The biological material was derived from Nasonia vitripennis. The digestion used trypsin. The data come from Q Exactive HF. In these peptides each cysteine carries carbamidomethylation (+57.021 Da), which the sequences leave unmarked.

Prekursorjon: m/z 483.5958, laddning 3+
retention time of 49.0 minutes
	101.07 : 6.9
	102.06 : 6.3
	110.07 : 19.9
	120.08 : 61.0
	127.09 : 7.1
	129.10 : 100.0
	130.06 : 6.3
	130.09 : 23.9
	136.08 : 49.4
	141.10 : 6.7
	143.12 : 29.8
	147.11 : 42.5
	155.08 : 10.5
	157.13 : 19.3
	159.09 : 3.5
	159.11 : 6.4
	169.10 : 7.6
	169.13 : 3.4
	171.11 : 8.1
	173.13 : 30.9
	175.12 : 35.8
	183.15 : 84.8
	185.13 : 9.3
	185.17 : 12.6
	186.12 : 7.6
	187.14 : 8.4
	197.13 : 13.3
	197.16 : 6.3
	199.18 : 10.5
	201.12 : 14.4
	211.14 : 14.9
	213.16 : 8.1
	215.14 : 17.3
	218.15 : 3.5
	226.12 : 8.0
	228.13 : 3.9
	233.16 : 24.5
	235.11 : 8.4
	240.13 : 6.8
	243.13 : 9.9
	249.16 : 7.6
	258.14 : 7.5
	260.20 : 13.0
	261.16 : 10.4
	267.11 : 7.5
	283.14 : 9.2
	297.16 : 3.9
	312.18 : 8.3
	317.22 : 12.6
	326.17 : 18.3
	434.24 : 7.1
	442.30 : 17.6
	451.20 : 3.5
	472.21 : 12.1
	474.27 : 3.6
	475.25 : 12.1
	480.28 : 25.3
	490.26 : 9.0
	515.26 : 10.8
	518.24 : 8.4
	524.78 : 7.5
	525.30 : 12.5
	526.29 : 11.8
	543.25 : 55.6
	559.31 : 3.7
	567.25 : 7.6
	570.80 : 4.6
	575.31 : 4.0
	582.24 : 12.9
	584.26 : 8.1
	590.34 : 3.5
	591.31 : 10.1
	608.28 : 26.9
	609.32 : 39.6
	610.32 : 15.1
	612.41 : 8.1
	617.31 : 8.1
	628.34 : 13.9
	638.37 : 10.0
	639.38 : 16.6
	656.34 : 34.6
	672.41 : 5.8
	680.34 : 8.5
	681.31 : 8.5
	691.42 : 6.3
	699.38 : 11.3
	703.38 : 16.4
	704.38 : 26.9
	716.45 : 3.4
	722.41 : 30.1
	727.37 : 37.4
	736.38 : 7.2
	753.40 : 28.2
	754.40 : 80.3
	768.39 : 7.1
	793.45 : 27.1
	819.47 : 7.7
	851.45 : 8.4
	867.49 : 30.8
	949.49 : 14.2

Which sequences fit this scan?
ERGEALAIEYGIK [very strong, 98%]

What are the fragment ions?
ion	m/z
y1	147.11
y2	260.20
y3	317.22
y3^2	159.11
y4	480.28
y5	609.32
y6	722.41
y7	793.45
b4	472.21
b5	543.25
b6	656.34
b7	727.37
y1-H2O	129.10
y1-NH3	130.09
y5-H2O	591.31
a1	102.06
a5	515.26
a6	628.34
a7	699.38
immonium Y	136.08

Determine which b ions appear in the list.
b4, b5, b6 and b7.

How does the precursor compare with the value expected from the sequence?
The mass error is -1.0 ppm, as the calculated m/z is 483.5963.

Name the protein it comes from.
Ras-related protein Rab-8A (100115259, A0A7M7GDA6), residues 134 to 146.

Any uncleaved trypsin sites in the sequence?
1, C-terminal to R2.